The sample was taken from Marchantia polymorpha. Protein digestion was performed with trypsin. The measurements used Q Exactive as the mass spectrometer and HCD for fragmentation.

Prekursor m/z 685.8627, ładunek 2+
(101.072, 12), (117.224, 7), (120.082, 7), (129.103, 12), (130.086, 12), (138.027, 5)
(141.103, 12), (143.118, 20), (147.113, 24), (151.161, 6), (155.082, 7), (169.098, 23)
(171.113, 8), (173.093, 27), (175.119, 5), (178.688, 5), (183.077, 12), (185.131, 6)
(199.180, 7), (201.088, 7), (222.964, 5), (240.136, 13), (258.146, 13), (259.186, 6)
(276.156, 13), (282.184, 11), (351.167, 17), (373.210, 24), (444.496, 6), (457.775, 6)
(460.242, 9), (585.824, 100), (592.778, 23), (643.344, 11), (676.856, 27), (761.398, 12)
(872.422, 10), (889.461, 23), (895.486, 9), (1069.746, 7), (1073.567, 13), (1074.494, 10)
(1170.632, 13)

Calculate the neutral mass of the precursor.
The m/z less the proton mass (1.00728), all multiplied by 2, is 1369.711 Da.

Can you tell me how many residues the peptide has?
It has 12 residues.

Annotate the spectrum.
| m/z | ion |
|---|---|
| 147.11 | y1 +K |
| 276.16 | y2 +E |
| 761.40 | y6 |
| 889.46 | y7 +Q |
| 1073.57 | y9 +AI |
| 1170.63 | y10 +P |
| 585.82 | y10(2+) |
| 201.09 | b2 +EA |
| 129.10 | y1-H2O |
| 130.09 | y1-NH3 |
| 258.15 | y2-H2O |
| 872.42 | y7-NH3 |
| 183.08 | b2-H2O |
| 351.17 | b4-H2O |
| 173.09 | a2 |
| 676.86 | precursor-H2O(2+) |
| 141.10 | internal AP-CO |
| 169.10 | internal AP |
| 240.14 | internal APA |
| 282.18 | internal PAI |
| 101.07 | Imm-Q |

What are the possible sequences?
- EAPAIQKDEIEK - very strong

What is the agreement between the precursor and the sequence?
m/z calculated: 685.8617. Resulting error: +1.4 ppm.

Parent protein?
EF-hand domain-containing protein (AXG93_436s1440, A0A176VCR4), residues 47 to 58; the same sequence is also encoded elsewhere (other genes: 1).